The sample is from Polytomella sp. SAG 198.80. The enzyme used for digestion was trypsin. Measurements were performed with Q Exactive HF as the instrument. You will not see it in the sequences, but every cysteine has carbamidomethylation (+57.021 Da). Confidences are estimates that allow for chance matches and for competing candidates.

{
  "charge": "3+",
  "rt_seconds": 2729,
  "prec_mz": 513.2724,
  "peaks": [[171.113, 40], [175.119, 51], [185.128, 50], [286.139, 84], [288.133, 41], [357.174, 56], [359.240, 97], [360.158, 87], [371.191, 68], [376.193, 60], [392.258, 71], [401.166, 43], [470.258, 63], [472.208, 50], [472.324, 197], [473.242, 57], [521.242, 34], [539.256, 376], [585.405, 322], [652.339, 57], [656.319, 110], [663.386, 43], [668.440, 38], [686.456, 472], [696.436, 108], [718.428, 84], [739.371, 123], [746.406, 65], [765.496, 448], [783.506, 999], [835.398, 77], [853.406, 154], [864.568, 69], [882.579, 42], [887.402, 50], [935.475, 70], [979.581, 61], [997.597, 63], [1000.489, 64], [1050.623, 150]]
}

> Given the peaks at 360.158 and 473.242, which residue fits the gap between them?
The residue matching the gap of 113.084 is leucine or isoleucine (L/I), residue mass 113.084.

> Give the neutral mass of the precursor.
Neutral mass = 3 × (m/z − 1.00728) = 1536.795 Da.

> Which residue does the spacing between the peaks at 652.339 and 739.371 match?
For a gap of 87.032, the match is serine (S), with residue mass 87.032.

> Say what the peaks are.
- y1, 175.119
- b3, 360.158
- y3, 376.193
- b4, 473.242
- y4-H2O, 521.242
- y4, 539.256
- y5, 652.339
- y6, 739.371
- y7-H2O, 835.398
- y7, 853.406

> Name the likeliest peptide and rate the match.
LMDIIVNSLYSNR
Reliability: high
Probable second peptide in the scan: LAADVADVPTLIIAR [z=3] - b2 185.128, y3 359.240, b4 371.191, b5 470.258, y4 472.324, y5 585.405, b7 656.319, y6 686.456, y7 783.506, y8 882.579, y9 997.597